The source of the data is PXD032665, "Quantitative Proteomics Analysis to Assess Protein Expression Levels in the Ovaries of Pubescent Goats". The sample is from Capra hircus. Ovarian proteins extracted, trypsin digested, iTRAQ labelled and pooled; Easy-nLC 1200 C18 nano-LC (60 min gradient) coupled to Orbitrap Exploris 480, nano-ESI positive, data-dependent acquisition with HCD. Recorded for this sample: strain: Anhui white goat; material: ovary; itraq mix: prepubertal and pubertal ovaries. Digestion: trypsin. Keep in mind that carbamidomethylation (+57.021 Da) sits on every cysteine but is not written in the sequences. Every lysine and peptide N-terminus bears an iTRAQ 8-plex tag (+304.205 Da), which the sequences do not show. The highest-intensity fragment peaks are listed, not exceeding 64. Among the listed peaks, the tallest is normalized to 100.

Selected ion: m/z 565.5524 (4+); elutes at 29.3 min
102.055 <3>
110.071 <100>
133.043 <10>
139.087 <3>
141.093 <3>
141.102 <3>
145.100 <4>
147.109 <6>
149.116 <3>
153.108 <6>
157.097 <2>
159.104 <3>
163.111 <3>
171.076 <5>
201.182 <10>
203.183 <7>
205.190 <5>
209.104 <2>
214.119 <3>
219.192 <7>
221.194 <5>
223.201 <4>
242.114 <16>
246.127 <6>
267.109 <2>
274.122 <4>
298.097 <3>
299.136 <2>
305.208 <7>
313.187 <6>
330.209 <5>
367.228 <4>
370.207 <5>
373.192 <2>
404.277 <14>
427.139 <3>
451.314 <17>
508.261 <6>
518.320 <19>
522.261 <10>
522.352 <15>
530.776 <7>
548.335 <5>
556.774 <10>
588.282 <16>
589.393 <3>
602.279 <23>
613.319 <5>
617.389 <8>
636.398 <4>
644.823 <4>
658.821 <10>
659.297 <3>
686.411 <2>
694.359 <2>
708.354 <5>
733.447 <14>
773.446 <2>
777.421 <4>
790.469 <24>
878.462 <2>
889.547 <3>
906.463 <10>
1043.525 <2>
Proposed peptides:
- VNVCEHCLVANHAK | almost certain, 99%
Modifications: only the fixed ones | Precursor error: -3.0 ppm | Matched intensity: 56% | Backbone bonds with an ion: 13 of 13 | Source protein: Zinc finger protein-like 1 (ZFPL1, A0A8C2RKA2) | Residues: 21-34 | Neutral mass: 2258.180 Da
Ions assigned:
* 110.071 = immonium H
* 602.279 = b_7 2+
* 518.320 = b_2
* 451.314 = y_1
* 522.352 = y_2
* 404.277 = b_1
* 522.261 = b_6 2+
* 906.463 = b_5
* 658.821 = b_8 2+
* 133.043 = immonium C(cam)
* 617.389 = b_3
* 246.127 = int CL-CO
* 708.354 = b_9 2+
* 330.209 = y_3 2+
* 274.122 = int CL
* 777.421 = b_4
* 298.097 = int HC
* 214.119 = int NV
* 427.139 = int CEH
* 589.393 = a_3
* 102.055 = immonium E
* 267.109 = int EH
* 1043.525 = b_6
* 209.104 = int HA
* 773.446 = y_4
* 878.462 = a_5